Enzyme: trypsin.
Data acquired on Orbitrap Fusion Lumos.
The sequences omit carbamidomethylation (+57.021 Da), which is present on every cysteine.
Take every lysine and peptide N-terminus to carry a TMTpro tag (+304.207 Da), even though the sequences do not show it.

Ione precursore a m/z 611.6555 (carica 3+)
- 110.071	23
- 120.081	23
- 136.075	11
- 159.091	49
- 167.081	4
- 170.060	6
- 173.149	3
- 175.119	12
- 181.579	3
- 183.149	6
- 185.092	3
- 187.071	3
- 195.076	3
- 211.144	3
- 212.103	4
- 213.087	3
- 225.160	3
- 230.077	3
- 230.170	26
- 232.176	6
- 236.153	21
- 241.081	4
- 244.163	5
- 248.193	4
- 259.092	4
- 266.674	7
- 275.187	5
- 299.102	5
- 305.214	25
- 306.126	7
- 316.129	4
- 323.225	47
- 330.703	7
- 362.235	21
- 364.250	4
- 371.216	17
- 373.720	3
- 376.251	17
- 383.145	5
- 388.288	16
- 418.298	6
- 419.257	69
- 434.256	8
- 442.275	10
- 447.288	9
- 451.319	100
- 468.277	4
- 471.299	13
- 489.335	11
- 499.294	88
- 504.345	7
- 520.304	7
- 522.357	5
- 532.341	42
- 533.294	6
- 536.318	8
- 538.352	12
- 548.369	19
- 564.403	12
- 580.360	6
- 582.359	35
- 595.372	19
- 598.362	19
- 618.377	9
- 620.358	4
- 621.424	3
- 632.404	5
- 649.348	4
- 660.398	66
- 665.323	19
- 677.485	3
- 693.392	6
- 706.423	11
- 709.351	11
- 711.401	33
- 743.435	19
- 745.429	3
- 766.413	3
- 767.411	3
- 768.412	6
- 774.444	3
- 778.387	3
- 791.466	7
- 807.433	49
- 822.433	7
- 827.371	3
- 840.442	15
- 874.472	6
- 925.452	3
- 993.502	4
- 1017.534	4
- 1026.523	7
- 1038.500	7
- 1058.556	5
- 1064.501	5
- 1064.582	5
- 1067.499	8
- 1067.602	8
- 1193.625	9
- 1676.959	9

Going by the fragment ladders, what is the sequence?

The precursor appears at m/z 611.6555 with charge 3+; its neutral mass is 1831.945 Da.

y ladder (C-terminus first), start = water + proton (19.018):
y1 451.319: +432.301 = K(+304.21)
y2 582.359: +131.040 = M
y3 711.401: +129.042 = E
y4 840.442: +129.041 = E
y5 1026.523: +186.081 = W
Subtracting the last y ion from MH+: 806.43 = unidentified residues

Reading from the N-terminal end, the b series starts at a proton (1.007):
b1 419.257: +418.250 = N with the terminal +304.21
b2 532.341: +113.084 = L/I
b3 660.398: +128.057 = Q
b4 807.433: +147.035 = M(+15.99)

The sequence assigned to this spectrum is NLQM[Oxidation]WEEMK, and its computed mass is 1831.946 Da. The mass differences alone cannot distinguish L from I.

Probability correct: 99%
What each peak is:
451.32,y1
582.36,y2
711.40,y3
840.44,y4
1026.52,y5
419.26,b1
532.34,b2
660.40,b3
807.43,b4
693.39,y3-18
822.43,y4-18
743.44,b4-64
1058.56,b6-64
504.35,a2
632.40,a3
159.09,Imm-W
305.21,intact tag